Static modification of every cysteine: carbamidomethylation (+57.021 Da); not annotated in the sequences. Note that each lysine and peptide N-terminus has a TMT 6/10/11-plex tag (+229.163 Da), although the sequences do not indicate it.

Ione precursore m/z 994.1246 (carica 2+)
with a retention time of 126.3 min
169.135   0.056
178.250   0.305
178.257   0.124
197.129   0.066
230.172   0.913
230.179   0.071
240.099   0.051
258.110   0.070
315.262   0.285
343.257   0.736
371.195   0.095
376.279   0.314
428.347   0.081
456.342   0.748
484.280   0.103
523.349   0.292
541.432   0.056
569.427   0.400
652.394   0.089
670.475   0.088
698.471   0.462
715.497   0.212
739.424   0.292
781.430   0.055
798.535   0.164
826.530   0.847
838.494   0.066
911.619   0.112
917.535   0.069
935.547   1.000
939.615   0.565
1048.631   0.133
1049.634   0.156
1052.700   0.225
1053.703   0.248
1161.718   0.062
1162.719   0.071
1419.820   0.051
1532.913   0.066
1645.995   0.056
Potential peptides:
- LLLEQLIPVSEFK (0.99)
Modified residues: only the fixed ones
Elemental formula: C89[13C]8H161N17[15N]2O24
Theoretical neutral mass: 1986.2171 Da
Error: +8.8 ppm
Explained intensity: 90%
Backbone bonds with an ion: 12 of 12
Measured neutral mass: 1986.235 Da
Stretches of unproven order: none
Interpreted peaks:
169.135   0.056 = int. PV-CO
178.250   0.305 = ?
178.257   0.124 = ?
197.129   0.066 = int. PV
230.172   0.913 = tag ion
230.179   0.071 = ?
240.099   0.051 = int. EQ-H2O
258.110   0.070 = int. EQ
315.262   0.285 = a1
343.257   0.736 = b1
371.195   0.095 = int. LEQ
376.279   0.314 = y1
428.347   0.081 = a2
456.342   0.748 = b2
484.280   0.103 = int. LLEQ
523.349   0.292 = y2
541.432   0.056 = a3
569.427   0.400 = b3
652.394   0.089 = y3
670.475   0.088 = a4
698.471   0.462 = b4
715.497   0.212 = ?
739.424   0.292 = y4
781.430   0.055 = ?
798.535   0.164 = a5
826.530   0.847 = b5
838.494   0.066 = y5
911.619   0.112 = a6
917.535   0.069 = y6-H2O
935.547   1.000 = y6
939.615   0.565 = b6
1048.631   0.133 = y7
1049.634   0.156 = y7 M+1
1052.700   0.225 = b7
1053.703   0.248 = b7 M+1
1161.718   0.062 = y8
1162.719   0.071 = y8 M+1
1419.820   0.051 = ?
1532.913   0.066 = ?
1645.995   0.056 = ?

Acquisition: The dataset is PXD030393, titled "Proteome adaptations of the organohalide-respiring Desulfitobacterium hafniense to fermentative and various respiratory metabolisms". Organism of origin: Desulfitobacterium hafniense DCB-2. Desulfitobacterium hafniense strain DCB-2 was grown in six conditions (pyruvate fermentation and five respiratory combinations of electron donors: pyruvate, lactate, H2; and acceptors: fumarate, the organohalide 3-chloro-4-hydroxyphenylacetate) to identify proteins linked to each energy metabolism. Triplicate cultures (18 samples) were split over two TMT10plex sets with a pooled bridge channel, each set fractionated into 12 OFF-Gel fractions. Protease: trypsin. The fragmentation method was HCD, and the measurements were made on Orbitrap Fusion Lumos.